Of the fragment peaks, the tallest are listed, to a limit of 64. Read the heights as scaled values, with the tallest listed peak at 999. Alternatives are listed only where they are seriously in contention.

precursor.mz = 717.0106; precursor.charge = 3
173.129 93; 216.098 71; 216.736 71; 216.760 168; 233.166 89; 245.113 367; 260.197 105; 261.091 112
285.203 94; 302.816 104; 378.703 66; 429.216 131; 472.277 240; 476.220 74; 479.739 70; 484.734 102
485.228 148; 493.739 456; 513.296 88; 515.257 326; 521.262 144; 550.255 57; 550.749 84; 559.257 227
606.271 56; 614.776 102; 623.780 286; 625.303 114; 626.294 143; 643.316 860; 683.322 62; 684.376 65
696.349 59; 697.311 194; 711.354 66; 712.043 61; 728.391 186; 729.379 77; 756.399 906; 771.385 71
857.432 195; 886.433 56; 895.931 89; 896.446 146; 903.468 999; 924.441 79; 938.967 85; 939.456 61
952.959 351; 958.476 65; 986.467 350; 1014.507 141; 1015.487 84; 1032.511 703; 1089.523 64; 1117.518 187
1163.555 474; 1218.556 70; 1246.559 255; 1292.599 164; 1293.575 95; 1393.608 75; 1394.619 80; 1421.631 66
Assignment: RKPMSQEEMEFIQRGGPE (confident, 99%)
Mass error: +0.4 ppm; Explained intensity: 83%; Backbone bonds with an ion: 13 of 17; Order not shown by the fragments: R1-K2, P3-M4, S5-Q6, P17-E18
Annotation:
* 245.113 = y2 +PE
* 515.257 = y5 +RGG
* 643.316 = y6 +Q
* 756.399 = y7 +I
* 378.703 = y7(2+)
* 903.468 = y8 +F
* 1032.511 = y9 +E
* 1163.555 = y10 +M
* 1292.599 = y11 +E
* 1421.631 = y12 +E
* 285.203 = b2 +RK
* 513.296 = b4 +PM
* 728.391 = b6 +SQ
* 857.432 = b7 +E
* 429.216 = b7(2+)
* 986.467 = b8 +E
* 493.739 = b8(2+)
* 1117.518 = b9 +M
* 559.257 = b9(2+)
* 1246.559 = b10 +E
* 623.780 = b10(2+)
* 1393.608 = b11 +F
* 697.311 = b11(2+)
* 895.931 = b14(2+) +IQR
* 924.441 = b15(2+) +G
* 952.959 = b16(2+) +G
* 625.303 = y6-H2O
* 626.294 = y6-NH3
* 886.433 = y8-NH3
* 1014.507 = y9-H2O
* 1015.487 = y9-NH3
* 711.354 = b6-NH3
* 484.734 = b8-H2O(2+)
* 485.228 = b8-NH3(2+)
* 550.255 = b9-H2O(2+)
* 550.749 = b9-NH3(2+)
* 614.776 = b10-H2O(2+)
* 958.476 = a8
* 1089.523 = a9
* 1218.556 = a10
* 216.098 = internal-SQ
* 261.091 = internal-EM
* 1394.619 = b11 isotope

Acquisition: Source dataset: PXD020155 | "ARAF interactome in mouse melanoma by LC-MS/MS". Sample origin: Mus musculus. Conditions of this sample: strain: NRAS-mutated mouse melanoma cells; material: cultured melanoma cells; medium: HAM F-12 with 10% fetal bovine serum; extract: anti-ARAF immunoprecipitation, on-bead tryptic digest. The digest was prepared with trypsin. Instrument: Q Exactive HF-X, HCD.